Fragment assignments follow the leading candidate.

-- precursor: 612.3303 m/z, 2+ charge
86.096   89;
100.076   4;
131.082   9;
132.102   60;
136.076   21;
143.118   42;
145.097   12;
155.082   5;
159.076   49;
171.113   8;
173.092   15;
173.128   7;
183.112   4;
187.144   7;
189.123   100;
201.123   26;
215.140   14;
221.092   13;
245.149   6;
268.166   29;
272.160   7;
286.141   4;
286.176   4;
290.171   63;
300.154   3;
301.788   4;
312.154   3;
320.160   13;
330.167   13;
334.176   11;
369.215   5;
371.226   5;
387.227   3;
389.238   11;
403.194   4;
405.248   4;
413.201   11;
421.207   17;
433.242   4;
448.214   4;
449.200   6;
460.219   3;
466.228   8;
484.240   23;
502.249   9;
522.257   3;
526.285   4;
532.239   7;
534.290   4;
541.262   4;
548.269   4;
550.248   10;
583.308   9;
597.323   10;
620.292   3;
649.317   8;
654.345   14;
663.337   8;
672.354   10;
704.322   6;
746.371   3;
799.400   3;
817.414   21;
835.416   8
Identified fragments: 132.102: y1, 189.123: y2, 290.171: y3, 389.238: y4, 173.092: b2, 286.176: b3, 387.227: b4, 502.249: b5, 672.354: b7, 835.416: b8, 171.113: y2-H2O, 272.160: y3-H2O, 371.226: y4-H2O, 534.290: y5-H2O, 155.082: b2-H2O, 268.166: b3-H2O, 369.215: b4-H2O, 484.240: b5-H2O, 597.323: b6-H2O, 654.345: b7-H2O, 817.414: b8-H2O, 145.097: a2, 131.082: int TG-CO, 159.076: int TG, 173.128: int VT-CO, 183.112: int VT-H2O, 187.144: int TI-CO, 201.123: int VT, 215.140: int TI, 221.092: int GY, 286.141: int DLG, 312.154: int ITD-H2O, 320.160: int GYV, 330.167: int ITD, 334.176: int LGY, 421.207: int GYVT, 433.242: int LGYV, 449.200: int DLGY, 86.096: imm L/I, 136.076: imm Y
Proposed sequence: ATITDLGYVTGL
Certainty: 99%
Mods: none
Precursor mass error: +1.2 ppm
Share of listed intensity explained: 82%
Cleavages seen: 9 of 11
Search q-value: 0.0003
Protein: Uncharacterized protein (SMACR_00311, A0A8S9A492)
Residues: 198-209
Organism: Sordaria macrospora
Specificity: one end was not made by the enzyme
Stretches of unproven order: A1-T2, L6-G7

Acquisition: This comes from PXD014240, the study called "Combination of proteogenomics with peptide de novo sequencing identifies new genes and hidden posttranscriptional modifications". The sample derives from Sordaria macrospora. Sample conditions: strain: R19027 (wild type); genotype: wild type; genome: PRJNA391581; material: mycelium; time: 7 days; medium: BMM liquid medium; method: trypsin digestion, pH 8. Proteolytic enzyme: trypsin.